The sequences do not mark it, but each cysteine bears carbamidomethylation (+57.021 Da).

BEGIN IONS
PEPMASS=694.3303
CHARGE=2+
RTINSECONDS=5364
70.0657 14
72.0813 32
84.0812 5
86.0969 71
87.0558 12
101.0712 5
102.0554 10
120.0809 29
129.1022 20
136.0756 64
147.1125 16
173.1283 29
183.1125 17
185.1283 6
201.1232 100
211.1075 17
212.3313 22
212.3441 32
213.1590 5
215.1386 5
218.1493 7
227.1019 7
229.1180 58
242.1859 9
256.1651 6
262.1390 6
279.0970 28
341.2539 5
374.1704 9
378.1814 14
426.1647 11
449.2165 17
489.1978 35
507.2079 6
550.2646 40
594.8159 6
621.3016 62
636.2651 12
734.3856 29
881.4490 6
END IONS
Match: EVYDFLATACAK, probability 99%
Mods: only the fixed ones | Molecular formula: C62H94N14O20S | Monoisotopic mass: 1386.6490 Da | Intensity explained: 80% | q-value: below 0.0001 | From protein: Aconitate hydratase, mitochondrial (CNAG_01137, J9VL89) | Protein positions: 154-165 | Organism: Cryptococcus neoformans | Precursor neutral mass: 1386.646 Da
Peak labels:
ion	m/z
imm V	72.0813
imm K-NH3	84.0812
imm L/I	86.0969
a1	102.0554
imm F	120.0809
y1-H2O	129.1022
imm Y	136.0756
y1	147.1125
internal LA	185.1283
a2	201.1232
b2-H2O	211.1075
y2	218.1493
b2	229.1180
internal YD	279.0970
b3-H2O	374.1704
y3	378.1814
internal YDF	426.1647
y4	449.2165
b4-H2O	489.1978
b4	507.2079
y5	550.2646
y6	621.3016
b5-H2O	636.2651
y7	734.3856
y8	881.4490

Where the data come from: Sample origin: Cryptococcus neoformans VNI. Experimental condition: strain: clinical isolate 2807 (VNI); material: cytoplasmic protein extract of yeast cells; medium: minimal medium. Digestion was done with trypsin. MS used: Q Exactive HF.